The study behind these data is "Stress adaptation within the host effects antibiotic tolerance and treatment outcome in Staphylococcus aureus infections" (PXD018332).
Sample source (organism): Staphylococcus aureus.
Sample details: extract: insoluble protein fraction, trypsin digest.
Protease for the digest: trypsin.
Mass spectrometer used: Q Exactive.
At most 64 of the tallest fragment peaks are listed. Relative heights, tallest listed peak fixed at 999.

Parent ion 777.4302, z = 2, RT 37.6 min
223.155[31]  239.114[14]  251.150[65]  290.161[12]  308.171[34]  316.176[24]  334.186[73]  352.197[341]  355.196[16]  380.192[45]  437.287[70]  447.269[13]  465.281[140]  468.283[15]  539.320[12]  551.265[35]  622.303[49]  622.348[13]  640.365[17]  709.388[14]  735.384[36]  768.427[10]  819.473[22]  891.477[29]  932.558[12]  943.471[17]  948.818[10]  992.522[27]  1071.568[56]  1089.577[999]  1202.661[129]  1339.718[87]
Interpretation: ITHLPTGVIATSSEK
Estimated confidence: very high, 99%
Not ruled out: none found
Molecular formula: C68H116N18O23
Matched intensity: 92%
Bond coverage: 8 of 14
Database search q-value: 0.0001
From protein: Peptide chain release factor 1 (prfA, P66018)
Species: Staphylococcus aureus
Neutral mass: 1552.846 Da
Residues whose order the peaks leave open: I1-T2, G7-V8, T11-K15
Ion assignments: y5 (551.265), y6 (622.303), y7 (735.384), y9 (891.477), y10 (992.522), y11 (1089.577), y12 (1202.661), y13 (1339.718), b3 (352.197), b4 (465.281), b8 (819.473), b9 (932.558), y11-H2O (1071.568), b3-H2O (334.186), b4-H2O (447.269), a4 (437.287), parent-H2O 2+ (768.427), int. HL-CO (223.155), int. TH (239.114), int. HL (251.150), int. PTGV (355.196), int. PTGVI (468.283), int. PTGVIA (539.320)